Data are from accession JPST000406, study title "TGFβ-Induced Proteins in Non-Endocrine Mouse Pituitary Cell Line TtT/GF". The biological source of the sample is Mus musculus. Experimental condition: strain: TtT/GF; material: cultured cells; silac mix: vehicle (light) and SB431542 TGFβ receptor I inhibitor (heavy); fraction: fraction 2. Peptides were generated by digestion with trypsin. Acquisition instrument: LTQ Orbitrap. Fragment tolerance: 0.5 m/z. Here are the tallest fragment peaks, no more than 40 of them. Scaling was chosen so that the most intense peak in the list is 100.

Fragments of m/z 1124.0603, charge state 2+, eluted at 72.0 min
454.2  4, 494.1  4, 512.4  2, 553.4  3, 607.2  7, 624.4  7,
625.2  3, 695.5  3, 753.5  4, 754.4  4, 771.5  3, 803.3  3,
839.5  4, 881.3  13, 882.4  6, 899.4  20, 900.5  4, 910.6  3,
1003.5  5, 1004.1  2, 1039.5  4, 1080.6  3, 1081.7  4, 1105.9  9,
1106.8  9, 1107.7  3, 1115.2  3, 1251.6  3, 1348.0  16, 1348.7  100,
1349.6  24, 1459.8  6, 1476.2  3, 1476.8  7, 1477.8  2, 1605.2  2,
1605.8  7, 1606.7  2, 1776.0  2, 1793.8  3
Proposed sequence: QIWTLEQPPDEAGSAAVC(cam)LR(+6) (0.99)
Formula: C91[13C]6H153N27O32S
Error: -1.6 ppm
Intensity explained: 70%
Cleavages seen: 10 of 19
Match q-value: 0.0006
Protein's organism: Mus musculus
Precursor neutral mass: 2246.106 Da
Residues whose order the peaks leave open: Q1-I2, W3-L5, P9-D10, E11-A12, G13-S14, C18-R20
Labelled peaks:
  454.2 y3
  553.4 y4
  695.5 y6
  839.5 y8
  1039.5 y10
  1251.6 y12
  1348.7 y13
  1476.8 y14
  803.3 y15++
  1003.5 y18++
  771.5 b6
  899.4 b7
  1793.8 b17
  1459.8 y14-NH3
  753.5 b6-H2O
  754.4 b6-NH3
  881.3 b7-H2O
  1115.2 p-H2O++
  900.5 b7 isotope
  1349.6 y13 isotope
  1477.8 y14 isotope